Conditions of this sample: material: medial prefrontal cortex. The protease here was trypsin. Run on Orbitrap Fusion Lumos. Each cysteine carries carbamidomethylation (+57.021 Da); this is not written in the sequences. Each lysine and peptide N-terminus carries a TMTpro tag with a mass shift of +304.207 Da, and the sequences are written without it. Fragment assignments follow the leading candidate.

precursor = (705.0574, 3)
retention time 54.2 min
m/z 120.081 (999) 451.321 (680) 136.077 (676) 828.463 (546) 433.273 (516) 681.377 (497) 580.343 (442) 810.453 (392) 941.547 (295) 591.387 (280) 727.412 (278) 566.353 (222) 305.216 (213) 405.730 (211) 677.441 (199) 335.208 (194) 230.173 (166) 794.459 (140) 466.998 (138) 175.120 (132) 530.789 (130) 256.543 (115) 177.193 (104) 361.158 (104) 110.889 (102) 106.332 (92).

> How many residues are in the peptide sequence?
12 amino acid residues.

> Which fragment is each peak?
451.321 y1+ +K
566.353 y2+ +D
681.377 y3+ +D
794.459 y4+ +L
433.273 b1+ +Q
580.343 b2+ +F
727.412 b3+ +F
828.463 b4+ +T
941.547 b5+ +L
810.453 b4-H2O+
120.081 immonium F
136.077 immonium Y
305.216 intact tag

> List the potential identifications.
1. QFFTLYNTLDDK, 99%

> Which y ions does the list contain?
y1, y2, y3 and y4.

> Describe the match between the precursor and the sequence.
The calculated m/z equals 705.0536; accordingly, the error equals +5.4 ppm.